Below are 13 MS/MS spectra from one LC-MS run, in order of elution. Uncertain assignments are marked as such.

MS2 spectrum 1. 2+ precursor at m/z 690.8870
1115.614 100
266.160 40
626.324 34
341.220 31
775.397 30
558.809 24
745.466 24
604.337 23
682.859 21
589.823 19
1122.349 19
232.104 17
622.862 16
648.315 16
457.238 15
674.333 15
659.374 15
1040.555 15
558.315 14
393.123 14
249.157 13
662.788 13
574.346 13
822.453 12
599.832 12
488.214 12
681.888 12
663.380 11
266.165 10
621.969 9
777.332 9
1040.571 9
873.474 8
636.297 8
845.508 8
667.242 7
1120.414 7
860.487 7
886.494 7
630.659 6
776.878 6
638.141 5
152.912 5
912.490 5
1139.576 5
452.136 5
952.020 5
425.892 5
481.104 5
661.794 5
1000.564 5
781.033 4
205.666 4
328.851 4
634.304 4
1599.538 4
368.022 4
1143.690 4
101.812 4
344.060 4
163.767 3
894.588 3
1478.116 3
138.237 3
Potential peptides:
1) HKPGTDYLKPPK [90%]
Mods: none
Theoretical neutral mass: 1379.7561 Da
Precursor mass error: +2.4 ppm
Intensity explained: 31%
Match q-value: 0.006
Peaks accounted for: 341.220: y3, 745.466: y6, 860.487: y7, 1115.614: y10, 558.315: y10 2+, 266.160: b2, 1040.555: b9, 1000.564: y9-H2O, 681.888: precursor-H2O 2+

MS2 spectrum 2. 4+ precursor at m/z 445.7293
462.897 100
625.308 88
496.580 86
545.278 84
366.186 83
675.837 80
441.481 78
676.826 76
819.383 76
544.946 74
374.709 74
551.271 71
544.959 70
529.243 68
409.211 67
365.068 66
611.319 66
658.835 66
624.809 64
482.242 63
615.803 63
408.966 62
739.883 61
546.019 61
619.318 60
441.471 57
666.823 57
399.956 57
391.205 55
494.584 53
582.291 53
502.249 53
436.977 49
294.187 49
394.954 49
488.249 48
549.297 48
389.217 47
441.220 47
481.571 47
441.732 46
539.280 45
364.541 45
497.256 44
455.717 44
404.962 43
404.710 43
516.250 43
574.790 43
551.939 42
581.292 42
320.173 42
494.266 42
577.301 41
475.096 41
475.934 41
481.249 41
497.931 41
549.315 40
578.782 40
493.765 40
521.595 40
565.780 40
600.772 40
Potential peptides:
1) FGPKGFGRGGAESHTFK [99%]
Mods: none
Theoretical neutral mass: 1778.8853 Da
Precursor mass error: +1.6 ppm
Intensity explained: 26%
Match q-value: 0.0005
Peaks accounted for: 294.187: y2, 619.318: y5, 819.383: y7, 545.278: y10 2+, 675.837: y13 2+, 739.883: y14 2+, 544.946: y16 3+, 481.249: b10 2+, 581.292: b12 2+, 624.809: b13 2+, 666.823: y13-H2O 2+, 615.803: b13-H2O 2+, 441.220: precursor-H2O 4+, 441.471: precursor-NH3 4+, 625.308: b13 2+ isotope

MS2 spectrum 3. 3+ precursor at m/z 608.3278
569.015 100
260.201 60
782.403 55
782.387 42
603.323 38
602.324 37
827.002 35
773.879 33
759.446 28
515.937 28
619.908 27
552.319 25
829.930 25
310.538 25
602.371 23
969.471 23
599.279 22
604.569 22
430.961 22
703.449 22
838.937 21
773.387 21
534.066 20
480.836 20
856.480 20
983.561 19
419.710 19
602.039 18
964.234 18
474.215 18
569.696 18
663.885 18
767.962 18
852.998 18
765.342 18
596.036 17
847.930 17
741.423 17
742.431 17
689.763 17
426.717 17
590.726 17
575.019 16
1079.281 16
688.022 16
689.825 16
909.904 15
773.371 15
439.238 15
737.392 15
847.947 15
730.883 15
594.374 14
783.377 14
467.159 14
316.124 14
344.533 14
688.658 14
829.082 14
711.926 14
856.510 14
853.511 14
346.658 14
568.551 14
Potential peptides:
1) KGDNQSPIELHTKDIK [90%]
Mods: none
Theoretical neutral mass: 1821.9585 Da
Precursor mass error: +1.7 ppm
Intensity explained: 22%
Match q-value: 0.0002
Peaks accounted for: 260.201: y2, 741.423: y6, 983.561: y8, 847.947: y15 2+, 969.471: b9, 782.387: b14 2+, 838.937: b15 2+, 773.387: b14-H2O 2+, 773.879: b14-NH3 2+, 829.930: b15-H2O 2+, 602.324: precursor-H2O 3+

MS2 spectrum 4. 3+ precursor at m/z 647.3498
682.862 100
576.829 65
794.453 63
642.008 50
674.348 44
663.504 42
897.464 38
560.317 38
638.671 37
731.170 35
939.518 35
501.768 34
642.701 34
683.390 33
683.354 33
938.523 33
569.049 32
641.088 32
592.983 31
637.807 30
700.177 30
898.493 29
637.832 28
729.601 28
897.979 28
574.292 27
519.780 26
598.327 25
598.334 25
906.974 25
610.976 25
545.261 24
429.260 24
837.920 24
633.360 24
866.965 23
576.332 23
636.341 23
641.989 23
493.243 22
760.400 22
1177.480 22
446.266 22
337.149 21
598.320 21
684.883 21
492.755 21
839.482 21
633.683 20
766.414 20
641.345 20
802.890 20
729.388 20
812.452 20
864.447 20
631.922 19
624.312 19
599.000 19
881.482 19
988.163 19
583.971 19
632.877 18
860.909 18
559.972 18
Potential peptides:
1) FDGKKPDTLGSNTRLYK [90%]
Mods: none
Theoretical neutral mass: 1939.0163 Da
Precursor mass error: +5.8 ppm
Intensity explained: 29%
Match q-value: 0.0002
Peaks accounted for: 794.453: y6, 881.482: y7, 938.523: y8, 576.829: y10 2+, 682.862: y12 2+, 839.482: y15 2+, 598.327: y16 3+, 501.768: b9 2+, 897.464: b16 2+, 864.447: y7-NH3, 674.348: y12-NH3 2+, 492.755: b9-H2O 2+, 493.243: b9-NH3 2+, 641.345: precursor-H2O 3+

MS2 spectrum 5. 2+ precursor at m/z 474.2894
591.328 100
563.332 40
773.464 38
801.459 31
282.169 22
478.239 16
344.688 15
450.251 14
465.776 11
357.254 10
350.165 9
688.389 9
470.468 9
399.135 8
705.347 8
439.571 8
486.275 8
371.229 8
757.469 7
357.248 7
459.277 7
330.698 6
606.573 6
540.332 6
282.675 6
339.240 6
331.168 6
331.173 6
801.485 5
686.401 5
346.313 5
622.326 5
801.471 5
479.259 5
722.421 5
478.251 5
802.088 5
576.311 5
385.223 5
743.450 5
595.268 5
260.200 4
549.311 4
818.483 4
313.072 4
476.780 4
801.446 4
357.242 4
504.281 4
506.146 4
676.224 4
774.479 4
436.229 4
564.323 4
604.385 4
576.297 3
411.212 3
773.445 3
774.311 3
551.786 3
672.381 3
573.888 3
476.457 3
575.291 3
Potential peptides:
1) SSRFIPLK [95%]
Mods: none
Theoretical neutral mass: 946.5600 Da
Precursor mass error: +4.5 ppm
Intensity explained: 49%
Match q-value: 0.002
Peaks accounted for: 260.200: y2, 357.248: y3, 331.173: b3, 478.239: b4, 591.328: b5, 688.389: b6, 344.688: b6 2+, 801.459: b7, 339.240: y3-H2O, 563.332: a5, 773.464: a7, 465.776: precursor-NH3 2+

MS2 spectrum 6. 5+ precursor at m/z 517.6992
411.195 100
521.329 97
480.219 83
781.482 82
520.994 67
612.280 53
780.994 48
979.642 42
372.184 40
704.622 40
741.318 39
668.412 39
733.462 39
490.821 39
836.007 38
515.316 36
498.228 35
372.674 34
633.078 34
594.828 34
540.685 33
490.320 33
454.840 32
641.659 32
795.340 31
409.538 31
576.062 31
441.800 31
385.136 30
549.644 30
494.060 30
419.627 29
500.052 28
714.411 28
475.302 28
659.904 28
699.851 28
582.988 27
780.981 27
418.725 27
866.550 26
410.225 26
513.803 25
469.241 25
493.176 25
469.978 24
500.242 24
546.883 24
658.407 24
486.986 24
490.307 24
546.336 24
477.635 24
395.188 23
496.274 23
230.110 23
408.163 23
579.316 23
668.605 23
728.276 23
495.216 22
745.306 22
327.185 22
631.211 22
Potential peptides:
1) HSSVSNEALVPKQDLPQIKRPLK [90%]
Mods: none
Theoretical neutral mass: 2583.4497 Da
Precursor mass error: +3.8 ppm
Intensity explained: 36%
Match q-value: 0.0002
Peaks accounted for: 441.800: y7 2+, 979.642: y8, 490.320: y8 2+, 668.412: y11 2+, 780.981: y13 2+, 520.994: y13 3+, 658.407: y17 3+, 411.195: b4, 498.228: b5, 612.280: b6, 741.318: b7, 659.904: y11-NH3 2+, 480.219: b5-H2O, 795.340: b8-NH3, 469.241: int(PKQD), 490.821: y8 2+ isotope, 521.329: y13 3+ isotope

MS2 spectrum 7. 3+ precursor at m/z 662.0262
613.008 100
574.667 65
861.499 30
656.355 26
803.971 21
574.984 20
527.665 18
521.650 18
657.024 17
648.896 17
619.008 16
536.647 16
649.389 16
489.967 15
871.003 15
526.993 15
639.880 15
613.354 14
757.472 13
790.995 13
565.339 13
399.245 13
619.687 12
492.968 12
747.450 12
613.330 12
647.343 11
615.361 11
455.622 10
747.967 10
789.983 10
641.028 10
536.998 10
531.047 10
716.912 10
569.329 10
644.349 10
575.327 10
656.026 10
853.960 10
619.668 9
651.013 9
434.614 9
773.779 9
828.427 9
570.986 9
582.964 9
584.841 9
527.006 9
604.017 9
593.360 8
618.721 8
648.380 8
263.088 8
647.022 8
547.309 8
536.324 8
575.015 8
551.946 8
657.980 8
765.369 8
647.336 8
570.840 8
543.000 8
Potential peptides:
1) WGQIRRGVTIKPTIDDE [90%]
Mods: none
Theoretical neutral mass: 1983.0538 Da
Precursor mass error: +1.5 ppm
Intensity explained: 16%
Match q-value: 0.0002
Peaks accounted for: 263.088: y2, 648.380: b11 2+, 747.450: b13 2+, 803.971: b14 2+, 861.499: b15 2+, 575.327: b10-H2O 2+, 639.880: b11-NH3 2+, 656.026: precursor-H2O 3+, 656.355: precursor-NH3 3+

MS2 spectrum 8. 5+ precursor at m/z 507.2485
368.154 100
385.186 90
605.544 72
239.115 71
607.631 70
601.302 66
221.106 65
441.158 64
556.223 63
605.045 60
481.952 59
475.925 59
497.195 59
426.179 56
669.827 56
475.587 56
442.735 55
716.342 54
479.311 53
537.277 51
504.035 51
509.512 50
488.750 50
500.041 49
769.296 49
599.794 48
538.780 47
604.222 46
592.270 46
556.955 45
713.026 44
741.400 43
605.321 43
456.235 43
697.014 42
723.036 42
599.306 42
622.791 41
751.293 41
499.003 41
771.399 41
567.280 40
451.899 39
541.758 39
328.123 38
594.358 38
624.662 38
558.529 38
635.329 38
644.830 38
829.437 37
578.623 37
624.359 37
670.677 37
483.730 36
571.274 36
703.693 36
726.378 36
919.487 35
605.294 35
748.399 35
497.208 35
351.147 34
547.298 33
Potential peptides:
1) HETETPRPKDFLSKFYMGHDP [90%]
Mods: none
Theoretical neutral mass: 2531.1903 Da
Precursor mass error: +6.2 ppm
Intensity explained: 15%
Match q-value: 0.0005
Peaks accounted for: 556.223: y5, 368.154: b3, 497.195: b4, 538.780: b9 2+, 669.827: b11 2+, 726.378: b12 2+, 605.321: b15 3+, 239.115: a2

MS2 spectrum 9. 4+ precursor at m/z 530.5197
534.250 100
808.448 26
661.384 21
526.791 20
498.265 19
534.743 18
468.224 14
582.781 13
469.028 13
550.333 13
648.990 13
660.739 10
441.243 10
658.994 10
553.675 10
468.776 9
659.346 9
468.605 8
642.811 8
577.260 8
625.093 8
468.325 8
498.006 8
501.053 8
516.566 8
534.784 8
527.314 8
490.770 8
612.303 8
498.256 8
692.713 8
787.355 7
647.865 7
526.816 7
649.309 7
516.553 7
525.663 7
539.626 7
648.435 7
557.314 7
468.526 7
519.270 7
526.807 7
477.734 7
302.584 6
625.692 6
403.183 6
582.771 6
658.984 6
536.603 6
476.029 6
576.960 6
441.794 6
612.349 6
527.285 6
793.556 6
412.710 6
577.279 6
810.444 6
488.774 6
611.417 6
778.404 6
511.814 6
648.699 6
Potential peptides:
1) ARRFEYEDPFFNRMLK [90%]
Mods: none
Theoretical neutral mass: 2118.0469 Da
Precursor mass error: +1.3 ppm
Intensity explained: 29%
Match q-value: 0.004
Peaks accounted for: 661.384: y5, 808.448: y6, 526.791: y8 2+, 534.250: b8 2+, 582.771: b9 2+, 468.224: b7-NH3 2+

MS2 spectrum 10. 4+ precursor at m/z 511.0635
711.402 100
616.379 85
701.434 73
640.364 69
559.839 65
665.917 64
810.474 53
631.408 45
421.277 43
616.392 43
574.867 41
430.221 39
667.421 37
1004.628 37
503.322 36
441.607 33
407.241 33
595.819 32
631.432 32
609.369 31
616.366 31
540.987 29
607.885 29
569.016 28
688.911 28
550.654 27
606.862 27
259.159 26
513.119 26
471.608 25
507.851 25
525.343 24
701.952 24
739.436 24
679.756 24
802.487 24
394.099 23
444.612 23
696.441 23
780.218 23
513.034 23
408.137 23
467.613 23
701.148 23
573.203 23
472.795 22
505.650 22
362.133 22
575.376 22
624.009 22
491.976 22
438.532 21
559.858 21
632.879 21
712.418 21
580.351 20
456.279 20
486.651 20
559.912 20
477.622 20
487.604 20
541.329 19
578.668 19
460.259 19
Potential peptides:
1) DPKVSLAVLNPYIKRTVK [90%]
Mods: none
Theoretical neutral mass: 2040.2095 Da
Precursor mass error: +7.5 ppm
Intensity explained: 33%
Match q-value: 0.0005
Peaks accounted for: 503.322: y4, 631.432: y5, 1004.628: y8, 559.839: y9 2+, 616.379: y10 2+, 665.917: y11 2+, 701.434: y12 2+, 505.650: y13 3+, 640.364: b6, 711.402: b7, 810.474: b8, 525.343: int(PKVSL)

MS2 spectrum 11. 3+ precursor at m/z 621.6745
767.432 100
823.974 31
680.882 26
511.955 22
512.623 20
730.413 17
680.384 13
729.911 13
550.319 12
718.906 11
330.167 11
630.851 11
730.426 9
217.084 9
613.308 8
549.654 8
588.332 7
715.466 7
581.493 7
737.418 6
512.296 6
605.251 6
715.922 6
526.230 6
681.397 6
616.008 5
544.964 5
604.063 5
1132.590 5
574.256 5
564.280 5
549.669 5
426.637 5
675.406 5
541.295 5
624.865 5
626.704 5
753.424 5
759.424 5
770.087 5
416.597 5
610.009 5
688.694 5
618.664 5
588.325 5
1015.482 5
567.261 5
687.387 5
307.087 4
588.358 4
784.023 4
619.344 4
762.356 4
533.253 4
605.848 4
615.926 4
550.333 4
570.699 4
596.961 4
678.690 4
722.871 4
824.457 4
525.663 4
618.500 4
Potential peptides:
1) TDLPSTFEEKSIIKVVG [90%]
Mods: none
Theoretical neutral mass: 1862.0037 Da
Precursor mass error: -1.1 ppm
Intensity explained: 38%
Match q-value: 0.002
Peaks accounted for: 715.466: y7, 624.865: y11 2+, 718.906: y13 2+, 767.432: y14 2+, 511.955: y14 3+, 823.974: y15 2+, 549.654: y15 3+, 217.084: b2, 330.167: b3, 722.871: b13-NH3 2+, 616.008: precursor-NH3 3+

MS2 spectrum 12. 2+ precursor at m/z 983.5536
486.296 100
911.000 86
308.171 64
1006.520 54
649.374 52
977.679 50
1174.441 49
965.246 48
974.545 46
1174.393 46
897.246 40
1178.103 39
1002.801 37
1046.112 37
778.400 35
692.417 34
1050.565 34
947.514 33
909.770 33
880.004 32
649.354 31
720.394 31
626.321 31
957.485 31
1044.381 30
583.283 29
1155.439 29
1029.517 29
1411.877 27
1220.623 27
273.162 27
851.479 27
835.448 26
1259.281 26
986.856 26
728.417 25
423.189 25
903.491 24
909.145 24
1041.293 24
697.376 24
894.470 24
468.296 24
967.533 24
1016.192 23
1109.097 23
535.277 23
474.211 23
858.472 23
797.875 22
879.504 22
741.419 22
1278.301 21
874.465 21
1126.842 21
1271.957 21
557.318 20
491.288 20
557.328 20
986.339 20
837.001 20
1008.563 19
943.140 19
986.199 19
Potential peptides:
1) AHVDLIEKLLNYAPLEK [99%]
Mods: none
Theoretical neutral mass: 1965.0935 Da
Precursor mass error: -0.4 ppm
Intensity explained: 22%
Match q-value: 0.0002
Peaks accounted for: 486.296: y4, 557.328: y5, 720.394: y6, 947.514: y8, 879.504: y15 2+, 308.171: b3, 649.374: b6, 778.400: b7, 974.545: precursor-H2O 2+, 880.004: y15 2+ isotope

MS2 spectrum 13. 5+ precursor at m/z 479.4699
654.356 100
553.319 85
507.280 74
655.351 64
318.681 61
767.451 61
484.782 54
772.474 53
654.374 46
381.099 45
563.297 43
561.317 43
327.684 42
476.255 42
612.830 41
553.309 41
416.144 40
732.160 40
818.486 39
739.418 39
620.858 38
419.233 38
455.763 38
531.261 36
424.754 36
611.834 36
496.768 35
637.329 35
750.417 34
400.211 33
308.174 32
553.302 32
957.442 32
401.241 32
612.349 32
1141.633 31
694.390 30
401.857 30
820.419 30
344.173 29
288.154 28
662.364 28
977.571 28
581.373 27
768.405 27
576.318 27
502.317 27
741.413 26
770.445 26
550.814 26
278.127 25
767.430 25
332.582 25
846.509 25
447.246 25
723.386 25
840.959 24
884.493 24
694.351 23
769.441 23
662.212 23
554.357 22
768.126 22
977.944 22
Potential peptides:
1) AVHASLDKFLASVSTVLTSKYR [45%]
2) AVHASLDKFIASVSTVLTSKYR [45%]
Mass alone cannot separate the I and L versions.
Peaks accounted for (best match): 553.309: y4, 654.356: y5, 327.684: y5 2+, 767.451: y6, 620.858: y11 2+, 308.174: b3, 694.351: b7, 447.246: b13 3+, 476.255: b14 3+, 637.329: y5-NH3, 318.681: y5-H2O 2+, 750.417: y6-NH3, 424.754: y7-H2O 2+, 561.317: b6-H2O, 611.834: b12-H2O 2+, 288.154: int(VST), 401.241: int(STVL)

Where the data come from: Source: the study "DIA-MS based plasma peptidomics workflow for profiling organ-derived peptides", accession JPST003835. The sample is from Mus musculus. Endogenous peptide extraction from mouse plasma (6 µL equivalent) and organs (400 µg equivalent); timsTOF HT LC-MS with DDA and DIA acquisition; some liver DDA runs compare precursor charge ranges 1-5 and 2-5. The sample: material: liver; extract: endogenous peptide extract. The peptides went into the measurement without being digested by a protease. MS instrument: timsTOF HT.